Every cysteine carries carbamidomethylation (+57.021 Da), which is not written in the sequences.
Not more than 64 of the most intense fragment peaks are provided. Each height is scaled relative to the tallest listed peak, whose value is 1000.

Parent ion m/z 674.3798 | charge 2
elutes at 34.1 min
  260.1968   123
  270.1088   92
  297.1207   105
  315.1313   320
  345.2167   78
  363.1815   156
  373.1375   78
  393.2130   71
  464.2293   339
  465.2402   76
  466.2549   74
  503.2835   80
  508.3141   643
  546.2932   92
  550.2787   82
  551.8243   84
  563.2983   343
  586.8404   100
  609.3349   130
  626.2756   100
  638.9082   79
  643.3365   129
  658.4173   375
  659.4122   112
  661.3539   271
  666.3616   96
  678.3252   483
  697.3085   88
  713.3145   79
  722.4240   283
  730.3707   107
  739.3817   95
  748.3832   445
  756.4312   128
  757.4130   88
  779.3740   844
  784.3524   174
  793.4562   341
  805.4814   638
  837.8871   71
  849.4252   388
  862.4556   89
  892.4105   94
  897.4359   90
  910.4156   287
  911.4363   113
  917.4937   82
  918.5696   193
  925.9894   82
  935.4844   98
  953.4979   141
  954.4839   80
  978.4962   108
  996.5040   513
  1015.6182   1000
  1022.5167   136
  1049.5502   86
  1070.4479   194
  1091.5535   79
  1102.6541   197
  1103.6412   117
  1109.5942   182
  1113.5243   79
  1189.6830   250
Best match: SASSPLFGDLLLK (confidence 99%)
Chemical formula: C62H102N14O19
Mass error: +0.4 ppm
Residues the ladder does not order: S1-A2, G8-L11, L12-K13
Annotation: 260.20 (y2); 315.13 (b4-H2O); 508.31 (y9^2); 551.82 (y10^2); 658.42 (y6); 805.48 (y7); 918.57 (y8); 1015.62 (y9); 1102.65 (y10); 1189.68 (y11)
Probable second peptide in the scan: STVLHALACCMTDVTGMR (3+), giving 363.18 (y3); 464.23 (y4); 563.30 (y5); 609.33 (b6); 678.33 (y6); 722.42 (b7); 779.37 (y7); 793.46 (b8); 910.42 (y8); 1070.45 (y9); 1113.52 (b10)

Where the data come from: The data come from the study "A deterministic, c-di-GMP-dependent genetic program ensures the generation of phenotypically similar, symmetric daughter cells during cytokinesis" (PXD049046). Source organism: Myxococcus xanthus. Experimental condition: material: cells; treatment: biotin 100 µM and cephalexin 35 µg/ml; time: 4 h; medium: 1% CTT liquid medium; extract: streptavidin enrichment of biotinylated proteins, on-bead tryptic digest. Proteins were subjected to digestion with trypsin. The fragmentation method was HCD, and the measurements were made on Orbitrap Exploris 480.